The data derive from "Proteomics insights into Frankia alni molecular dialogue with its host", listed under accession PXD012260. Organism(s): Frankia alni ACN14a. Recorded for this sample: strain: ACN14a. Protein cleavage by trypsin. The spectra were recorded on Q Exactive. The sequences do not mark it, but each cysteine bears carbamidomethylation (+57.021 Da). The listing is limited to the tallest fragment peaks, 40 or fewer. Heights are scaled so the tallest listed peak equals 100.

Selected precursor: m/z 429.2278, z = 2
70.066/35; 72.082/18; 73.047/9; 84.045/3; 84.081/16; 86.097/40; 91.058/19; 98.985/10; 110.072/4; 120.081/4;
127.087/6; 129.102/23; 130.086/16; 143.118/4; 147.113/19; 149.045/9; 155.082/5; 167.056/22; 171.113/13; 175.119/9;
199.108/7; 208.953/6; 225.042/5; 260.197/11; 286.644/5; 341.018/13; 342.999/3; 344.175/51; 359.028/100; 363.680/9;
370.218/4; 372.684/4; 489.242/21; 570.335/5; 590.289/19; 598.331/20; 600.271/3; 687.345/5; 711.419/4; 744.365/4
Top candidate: LGPTGQER
Est. probability: 99%
Mods: none | Chemical formula: C35H60N12O13 | Calculated monoisotopic mass: 856.4403 Da | Explained intensity: 38% | From protein: Uncharacterized protein (FRAAL1241, Q0RRB8) | Measured neutral mass: 856.441 Da
What each peak is: 175.12 is y1 | 489.24 is y4 | 590.29 is y5 | 687.35 is y6 | 344.18 is y6(2+) | 744.37 is y7 | 372.68 is y7(2+) | 171.11 is b2 | 286.64 is y5-18(2+) | 363.68 is y7-18(2+) | 143.12 is a2 | 70.07 is imm. P | 84.05 is imm. E-18 | 86.10 is imm. L/I